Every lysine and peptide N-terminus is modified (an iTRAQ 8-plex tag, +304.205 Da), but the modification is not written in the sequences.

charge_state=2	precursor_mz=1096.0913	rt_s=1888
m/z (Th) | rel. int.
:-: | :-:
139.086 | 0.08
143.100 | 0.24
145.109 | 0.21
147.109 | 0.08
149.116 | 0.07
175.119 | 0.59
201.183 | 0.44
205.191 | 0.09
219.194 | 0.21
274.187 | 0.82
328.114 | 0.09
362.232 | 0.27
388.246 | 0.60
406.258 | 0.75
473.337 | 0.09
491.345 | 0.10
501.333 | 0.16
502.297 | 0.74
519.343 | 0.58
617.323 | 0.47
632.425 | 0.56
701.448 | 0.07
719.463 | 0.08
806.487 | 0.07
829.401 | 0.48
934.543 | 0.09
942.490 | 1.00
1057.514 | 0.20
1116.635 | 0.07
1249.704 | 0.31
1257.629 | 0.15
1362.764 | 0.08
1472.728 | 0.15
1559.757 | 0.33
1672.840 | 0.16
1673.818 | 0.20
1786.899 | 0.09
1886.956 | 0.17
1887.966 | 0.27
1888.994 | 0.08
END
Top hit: TILSSQTVDLPDDVEVR
Estimated confidence: 99%
Mods: only the fixed ones; Formula: C87[13C]7H159N24[15N]O34; Calculated mass: 2190.1686 Da; Error: -0.3 ppm; Bonds covered: 13 of 16
Annotation:
y1+	175.119
y2+	274.187
int PDD	328.114
b1+	406.258
a2+	491.345
b2-H2O+	501.333
y4+	502.297
b2+	519.343
y5+	617.323
b3+	632.425
b4-H2O+	701.448
b4+	719.463
b5+	806.487
y7+	829.401
b6+	934.543
y8+	942.490
y9+	1057.514
b8-H2O+	1116.635
b9+	1249.704
y11+	1257.629
b10+	1362.764
y13+	1472.728
y14+	1559.757
y15+	1672.840

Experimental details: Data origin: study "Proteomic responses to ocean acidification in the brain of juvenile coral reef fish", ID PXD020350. This sample is of Acanthochromis polyacanthus origin. Conditions of this sample: material: whole brain; time: juvenile, 5 weeks old; extract: protein, tryptic peptides, SCX fractionated; mixed channels: control and elevated CO2 (short-term, long-term, inter-generational) for sensitive and tolerant parental phenotypes. Proteins were cut into peptides with trypsin. Analysis was carried out on Q Exactive HF.